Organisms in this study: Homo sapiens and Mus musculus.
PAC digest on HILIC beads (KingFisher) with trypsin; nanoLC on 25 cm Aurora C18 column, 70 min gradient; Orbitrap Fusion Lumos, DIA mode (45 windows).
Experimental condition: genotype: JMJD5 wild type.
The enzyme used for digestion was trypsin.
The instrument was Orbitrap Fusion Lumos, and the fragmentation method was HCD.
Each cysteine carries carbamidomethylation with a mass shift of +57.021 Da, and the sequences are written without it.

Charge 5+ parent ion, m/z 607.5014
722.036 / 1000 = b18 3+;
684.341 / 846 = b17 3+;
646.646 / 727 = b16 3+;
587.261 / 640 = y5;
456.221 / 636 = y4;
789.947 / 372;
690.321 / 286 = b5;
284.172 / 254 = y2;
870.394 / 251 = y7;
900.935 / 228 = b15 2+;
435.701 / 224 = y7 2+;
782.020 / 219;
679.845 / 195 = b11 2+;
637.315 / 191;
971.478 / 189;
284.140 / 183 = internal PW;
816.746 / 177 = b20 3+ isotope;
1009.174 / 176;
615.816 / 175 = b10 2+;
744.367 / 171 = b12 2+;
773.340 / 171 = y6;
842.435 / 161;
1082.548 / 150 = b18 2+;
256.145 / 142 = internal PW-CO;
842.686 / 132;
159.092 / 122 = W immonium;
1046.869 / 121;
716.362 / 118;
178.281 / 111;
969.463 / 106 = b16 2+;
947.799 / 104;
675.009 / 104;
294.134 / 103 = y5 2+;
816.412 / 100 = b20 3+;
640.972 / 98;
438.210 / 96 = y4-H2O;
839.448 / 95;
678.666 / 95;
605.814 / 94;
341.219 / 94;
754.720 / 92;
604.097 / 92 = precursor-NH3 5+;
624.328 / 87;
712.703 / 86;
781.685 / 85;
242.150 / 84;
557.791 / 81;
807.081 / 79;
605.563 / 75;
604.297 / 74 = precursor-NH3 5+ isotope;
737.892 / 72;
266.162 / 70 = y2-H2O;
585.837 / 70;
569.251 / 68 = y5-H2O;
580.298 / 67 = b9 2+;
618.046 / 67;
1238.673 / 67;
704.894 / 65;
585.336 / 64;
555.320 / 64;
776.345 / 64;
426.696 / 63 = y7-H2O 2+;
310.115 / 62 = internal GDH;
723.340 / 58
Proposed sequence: (+43.01)-LFRDDERALAQEQGQHLIPWMGDHK
ID confidence: fairly high, 85%
Competing matches: none found
Formula: C132H201N41O40S
Error: +1.0 ppm
Matched intensity: 67%
Bonds covered: 13 of 24
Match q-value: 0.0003
Organism: Homo sapiens